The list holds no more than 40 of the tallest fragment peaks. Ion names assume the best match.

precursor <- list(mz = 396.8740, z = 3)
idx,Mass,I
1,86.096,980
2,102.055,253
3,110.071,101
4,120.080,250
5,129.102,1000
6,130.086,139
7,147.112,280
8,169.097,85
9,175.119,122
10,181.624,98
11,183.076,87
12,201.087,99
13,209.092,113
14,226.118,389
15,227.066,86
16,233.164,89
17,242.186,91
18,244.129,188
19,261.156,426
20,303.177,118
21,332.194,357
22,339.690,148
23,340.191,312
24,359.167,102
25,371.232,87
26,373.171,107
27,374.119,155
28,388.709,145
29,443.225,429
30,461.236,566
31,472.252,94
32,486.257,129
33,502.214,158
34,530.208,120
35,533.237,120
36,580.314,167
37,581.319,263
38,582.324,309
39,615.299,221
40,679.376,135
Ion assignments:
- y1+, 147.112
- y2+, 261.156
- y3+, 332.194
- y4+, 461.236
- b2+, 242.186
- b3+, 371.232
- b4+, 486.257
- b5+, 615.299
- y1-H2O+, 129.102
- y1-NH3+, 130.086
- y2-NH3+, 244.129
- y4-H2O+, 443.225
- int(EA-H2O), 183.076
- int(EA), 201.087
- int(KED), 373.171
- int(EDE), 374.119
- int(KEDE), 502.214
- imm. L/I, 86.096
- imm. E, 102.055
Shortlist: {"LKEDEIEANK": "99%"}
Mods: none; Molecular formula: C50H85N13O20; Error: -2.7 ppm; Matched intensity: 63%; Residues whose order the peaks leave open: L1-K2

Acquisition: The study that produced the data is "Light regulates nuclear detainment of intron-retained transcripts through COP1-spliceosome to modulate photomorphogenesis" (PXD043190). Taxon: Arabidopsis thaliana. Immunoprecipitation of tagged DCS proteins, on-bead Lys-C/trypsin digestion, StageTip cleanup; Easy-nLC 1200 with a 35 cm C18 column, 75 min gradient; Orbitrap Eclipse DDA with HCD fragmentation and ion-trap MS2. The sample: genotype: DCS3 overexpression (HA tag); treatment: immunoprecipitation bait DCS3 (HA tag). The protease here was trypsin. The peptide ions were fragmented by HCD.